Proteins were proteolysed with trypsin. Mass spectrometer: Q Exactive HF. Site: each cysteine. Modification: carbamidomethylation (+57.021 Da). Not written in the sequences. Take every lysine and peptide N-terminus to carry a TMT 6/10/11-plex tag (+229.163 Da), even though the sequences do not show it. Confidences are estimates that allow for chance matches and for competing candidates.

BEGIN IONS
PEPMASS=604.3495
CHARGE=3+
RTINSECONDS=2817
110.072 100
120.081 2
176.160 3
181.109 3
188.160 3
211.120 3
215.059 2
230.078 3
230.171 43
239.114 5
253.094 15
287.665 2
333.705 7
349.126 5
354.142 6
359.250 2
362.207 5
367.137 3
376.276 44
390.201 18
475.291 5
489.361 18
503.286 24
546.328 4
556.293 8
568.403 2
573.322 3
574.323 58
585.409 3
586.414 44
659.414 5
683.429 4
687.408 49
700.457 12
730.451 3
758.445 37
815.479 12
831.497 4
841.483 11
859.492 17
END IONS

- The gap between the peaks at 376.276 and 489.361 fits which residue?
  Gap 113.085: leucine or isoleucine (L/I), residue mass 113.084.

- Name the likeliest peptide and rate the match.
  * CLALATHDNPLK (confidence 0.99)

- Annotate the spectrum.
  376.28 (y1); 489.36 (y2); 586.41 (y3); 700.46 (y4); 815.48 (y5); 390.20 (b1); 503.29 (b2); 574.32 (b3); 687.41 (b4); 758.45 (b5); 859.49 (b6); 556.29 (b8^2); 359.25 (y1-17); 568.40 (y3-18); 683.43 (y4-17); 841.48 (b6-18); 362.21 (a1); 475.29 (a2); 546.33 (a3); 659.41 (a4); 730.45 (a5); 831.50 (a6); 211.12 (int(TH-28)); 230.08 (int(DN)); 239.11 (int(TH)); 253.09 (int(HD)); 354.14 (int(THD)); 367.14 (int(HDN)); 110.07 (immonium H); 230.17 (tag ion)

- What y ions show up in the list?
  y1, y2, y3, y4 and y5.

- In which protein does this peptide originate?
  Sarcoplasmic/endoplasmic reticulum calcium ATPase 2 (Atp2a2, O55143), residues 560 to 571.

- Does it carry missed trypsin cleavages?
  No missed cleavages.

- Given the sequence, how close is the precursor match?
  From the calculated m/z, 604.3465, an error of +5.0 ppm follows.